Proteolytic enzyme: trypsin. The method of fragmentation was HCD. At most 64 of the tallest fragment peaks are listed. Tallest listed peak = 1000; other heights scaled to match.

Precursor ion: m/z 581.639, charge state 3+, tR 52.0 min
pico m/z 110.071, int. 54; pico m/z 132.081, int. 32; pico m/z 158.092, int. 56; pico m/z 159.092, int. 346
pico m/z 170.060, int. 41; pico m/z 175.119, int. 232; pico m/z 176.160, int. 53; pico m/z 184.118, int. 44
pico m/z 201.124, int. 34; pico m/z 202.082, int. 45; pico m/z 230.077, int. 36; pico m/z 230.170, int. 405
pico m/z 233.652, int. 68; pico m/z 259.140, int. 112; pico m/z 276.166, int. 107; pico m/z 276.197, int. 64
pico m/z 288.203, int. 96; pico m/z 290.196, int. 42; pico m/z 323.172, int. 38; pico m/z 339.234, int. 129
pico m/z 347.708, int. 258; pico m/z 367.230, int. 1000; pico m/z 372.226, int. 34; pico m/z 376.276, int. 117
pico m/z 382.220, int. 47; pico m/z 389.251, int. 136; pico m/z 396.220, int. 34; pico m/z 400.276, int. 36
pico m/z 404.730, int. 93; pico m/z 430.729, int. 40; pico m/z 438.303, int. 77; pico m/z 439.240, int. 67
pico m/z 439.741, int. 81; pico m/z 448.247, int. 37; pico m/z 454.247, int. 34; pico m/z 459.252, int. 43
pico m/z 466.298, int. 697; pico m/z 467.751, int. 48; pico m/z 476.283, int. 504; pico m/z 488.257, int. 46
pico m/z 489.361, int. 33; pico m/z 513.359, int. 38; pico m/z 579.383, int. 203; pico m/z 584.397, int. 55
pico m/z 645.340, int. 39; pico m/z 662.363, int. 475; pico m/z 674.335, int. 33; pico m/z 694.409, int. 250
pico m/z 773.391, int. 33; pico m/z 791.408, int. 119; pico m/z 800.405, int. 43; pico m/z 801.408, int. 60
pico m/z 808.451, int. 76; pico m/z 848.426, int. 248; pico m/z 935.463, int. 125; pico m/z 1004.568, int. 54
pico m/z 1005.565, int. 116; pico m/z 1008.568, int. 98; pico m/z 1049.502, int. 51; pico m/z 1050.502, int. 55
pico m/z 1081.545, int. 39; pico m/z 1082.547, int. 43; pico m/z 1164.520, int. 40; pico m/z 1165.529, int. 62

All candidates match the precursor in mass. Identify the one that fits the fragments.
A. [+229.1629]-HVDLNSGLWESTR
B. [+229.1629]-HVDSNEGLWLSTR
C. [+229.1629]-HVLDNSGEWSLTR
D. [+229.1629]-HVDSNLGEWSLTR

C

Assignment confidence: high, 99%
Assigned peaks:
immonium H 110.071
y1-NH3 158.092
immonium W 159.092
y1 175.119
b1^2 184.118
internal-SL 201.124
internal-NS 202.082
internal-DN 230.077
whole tag 230.170
b2^2 233.652
y2-NH3 259.140
y2 276.166
b3^2 290.196
y5-NH3^2 323.172
a1 339.234
b4^2 347.708
b1 367.230
y3-NH3 372.226
y3 389.251
b5-NH3^2 396.220
b5^2 404.730
a2 438.303
b6-H2O^2 439.240
b6^2 448.247
y4-NH3 459.252
b2 466.298
b7-H2O^2 467.751
y4 476.283
b3 579.383
y5-NH3 645.340
y5 662.363
b4 694.409
y6-H2O 773.391
y6 791.408
b5 808.451
y7 848.426
y8 935.463
y9 1049.502
y9 13C 1050.502
b8 1081.545
b8 13C 1082.547
y10 1164.520